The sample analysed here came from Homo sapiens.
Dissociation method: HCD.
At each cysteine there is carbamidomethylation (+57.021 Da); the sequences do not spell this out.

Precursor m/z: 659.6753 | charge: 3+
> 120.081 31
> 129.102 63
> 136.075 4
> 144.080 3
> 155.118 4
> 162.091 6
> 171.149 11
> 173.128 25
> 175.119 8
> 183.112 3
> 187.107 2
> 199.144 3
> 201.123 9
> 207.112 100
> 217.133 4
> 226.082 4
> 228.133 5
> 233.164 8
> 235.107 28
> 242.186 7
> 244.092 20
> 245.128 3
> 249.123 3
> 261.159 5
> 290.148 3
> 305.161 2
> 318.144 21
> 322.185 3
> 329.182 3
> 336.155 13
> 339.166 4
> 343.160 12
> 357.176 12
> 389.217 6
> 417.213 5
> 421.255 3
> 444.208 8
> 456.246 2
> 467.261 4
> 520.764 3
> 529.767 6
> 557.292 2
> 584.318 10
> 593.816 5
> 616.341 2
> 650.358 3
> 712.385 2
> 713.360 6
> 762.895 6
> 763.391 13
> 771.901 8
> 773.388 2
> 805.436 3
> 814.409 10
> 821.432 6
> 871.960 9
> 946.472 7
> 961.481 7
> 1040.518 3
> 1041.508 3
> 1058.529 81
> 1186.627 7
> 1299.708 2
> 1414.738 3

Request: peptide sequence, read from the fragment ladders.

For precursor m/z 659.6753 and charge 3+: neutral mass 1976.004 Da.

The y ions, taken from the C-terminus, build up from water plus a proton (19.018):
y1 175.119: +156.101 = R
y2 322.185: +147.066 = F
y3 421.255: +99.070 = V
y4 584.318: +163.063 = Y
y5 713.360: +129.042 = E
y6 814.409: +101.049 = T
y7 961.481: +147.072 = F
y8 1058.529: +97.048 = P
y9 1186.627: +128.098 = K
y10 1299.708: +113.081 = L/I
y11 1414.738: +115.030 = D
From the final y ion to the full peptide (MH+): 562.27 = a gap, left open

b series, N-terminal end first, starting from the mass of a proton (1.007):
b2 235.107: +234.100 = maybe A + Y, or F + S, or H + P; order not shown
b3 336.155: +101.048 = T

Joining the ladders at b 336.155 and y 1414.738: 227.13 = maybe A + R, or L/I + N, or Q + V; order not shown

Sequence with mass gaps: [gap 234.100]T[gap 227.13]DLKPFTEYVFR. L stands for leucine or isoleucine, which have the same mass.

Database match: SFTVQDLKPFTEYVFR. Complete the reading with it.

SF weighs 234.100, for the gap of 234.100.
VQ weighs 227.127, for the gap of 227.13.
The whole peptide comes to 1976.004 Da, against 1976.004 measured.

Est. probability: 99%
Peak labels: 120.081 is immonium F; 136.075 is immonium Y; 173.128 is TV-CO internal; 175.119 is y_1; 183.112 is TV-H2O internal; 201.123 is TV internal; 207.112 is a_2; 217.133 is PF-CO internal; 228.133 is VQ internal; 235.107 is b_2; 242.186 is LK internal; 244.092 is QD internal; 245.128 is PF internal; 249.123 is FT internal; 305.161 is y_2-NH3; 318.144 is b_3-H2O; 322.185 is y_2; 329.182 is TVQ internal; 336.155 is b_3; 343.160 is VQD internal; 357.176 is QDL internal; 417.213 is b_4-H2O; 421.255 is y_3; 444.208 is TVQD internal; 456.246 is VQDL internal; 520.764 is y_8-H2O²⁺; 529.767 is y_8²⁺; 584.318 is y_4; 593.816 is y_9²⁺; 650.358 is y_10²⁺; 713.360 is y_5; 762.895 is y_12-H2O²⁺; 763.391 is y_12-NH3²⁺; 771.901 is y_12²⁺; 773.388 is b_7-H2O; 814.409 is y_6; 821.432 is y_13²⁺; 871.960 is y_14²⁺; 961.481 is y_7; 1040.518 is y_8-H2O; 1041.508 is y_8-NH3; 1058.529 is y_8; 1186.627 is y_9; 1299.708 is y_10; 1414.738 is y_11